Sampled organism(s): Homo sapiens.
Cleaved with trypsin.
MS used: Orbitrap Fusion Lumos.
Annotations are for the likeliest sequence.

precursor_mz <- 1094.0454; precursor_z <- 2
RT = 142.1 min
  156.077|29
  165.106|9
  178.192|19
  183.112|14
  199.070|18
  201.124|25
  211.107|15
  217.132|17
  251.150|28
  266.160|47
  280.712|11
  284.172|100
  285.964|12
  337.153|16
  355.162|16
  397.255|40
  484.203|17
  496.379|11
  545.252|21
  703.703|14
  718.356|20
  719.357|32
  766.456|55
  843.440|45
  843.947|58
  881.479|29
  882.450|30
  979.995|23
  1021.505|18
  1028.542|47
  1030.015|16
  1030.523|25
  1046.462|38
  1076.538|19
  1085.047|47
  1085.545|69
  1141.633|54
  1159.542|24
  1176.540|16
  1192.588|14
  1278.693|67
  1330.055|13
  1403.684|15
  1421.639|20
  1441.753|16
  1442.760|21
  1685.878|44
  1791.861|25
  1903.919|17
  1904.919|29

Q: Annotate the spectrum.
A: 284.172 [y2], 1085.545 [p-NH3²⁺], 1278.693 [y11], 843.947 [y14²⁺+i], 766.456 [y7], 1141.633 [y10], 1085.047 [p-H2O²⁺], 1028.542 [y9], 266.160 [y2-H2O], 843.440 [y14²⁺], 1685.878 [y14], 397.255 [y3], 1046.462 [b9], 881.479 [y8], 1904.919 [b17+i], 251.150 [internal HL], 201.124 [a2], 1159.542 [b10], 979.995 [y17²⁺], 1442.760 [y12+i], 545.252 [internal PFYH], 1421.639 [b12], 1903.919 [b17], 484.203 [b5-H2O], 1441.753 [y12], 355.162 [b4-H2O], 211.107 [b2-H2O]

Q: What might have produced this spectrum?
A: EVGSEPFYHLFDGQALLHK
How sure: 0.99

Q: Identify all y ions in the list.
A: y2, y3, y7, y8, y9, y10, y11, y12, y14 and y17.

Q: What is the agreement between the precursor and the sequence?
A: The calculated m/z equals 1094.0471; accordingly, the error equals -1.6 ppm.

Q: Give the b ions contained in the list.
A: b9, b10, b12 and b17.